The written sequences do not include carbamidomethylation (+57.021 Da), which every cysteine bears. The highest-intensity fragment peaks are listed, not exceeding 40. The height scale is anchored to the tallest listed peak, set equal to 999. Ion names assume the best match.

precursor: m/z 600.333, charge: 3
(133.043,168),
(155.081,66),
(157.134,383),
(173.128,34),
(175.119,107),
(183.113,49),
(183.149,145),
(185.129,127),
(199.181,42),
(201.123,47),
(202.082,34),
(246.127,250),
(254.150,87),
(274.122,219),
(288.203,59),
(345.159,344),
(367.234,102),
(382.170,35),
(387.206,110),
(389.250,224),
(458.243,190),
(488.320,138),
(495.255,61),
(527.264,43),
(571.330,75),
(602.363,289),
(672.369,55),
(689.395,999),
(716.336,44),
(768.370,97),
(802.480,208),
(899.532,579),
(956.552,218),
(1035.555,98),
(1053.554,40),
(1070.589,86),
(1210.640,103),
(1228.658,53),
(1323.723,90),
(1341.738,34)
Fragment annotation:
imm(C(cam)) 133.043
internal GP 155.081
a2 157.134
internal LS-CO 173.128
y1 175.119
internal LS-H2O 183.113
b2 185.129
internal LS 201.123
internal SN 202.082
internal IC-CO 246.127
internal IC 274.122
y2 288.203
b3 345.159
internal ICI 387.206
y3 389.250
b4 458.243
y4 488.320
b5 571.330
y5 602.363
y6-NH3 672.369
y6 689.395
y7 802.480
y8 899.532
y9 956.552
y10 1070.589
y12 1228.658
y13 1341.738
Best match: AICILSANGPISNVTLR
Probability: 99%
Elemental formula: C77H135N23O24S
Calculated monoisotopic mass: 1797.9771 Da
Share of listed intensity explained: 84%
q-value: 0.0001
Neutral mass: 1797.977 Da
Order taken from the database: A1-I2, S6-A7

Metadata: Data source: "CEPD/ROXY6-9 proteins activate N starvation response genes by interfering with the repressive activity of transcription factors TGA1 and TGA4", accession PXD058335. Sampled organism(s): Arabidopsis thaliana. The sample: strain: Col-0; material: root; treatment: biotin 150 µM, 1 h; extract: streptavidin pull-down of biotinylated proteins. The digesting enzyme was trypsin. Run on Q Exactive HF. Fragments with a clear isotope pattern were recalculated as singly charged ions.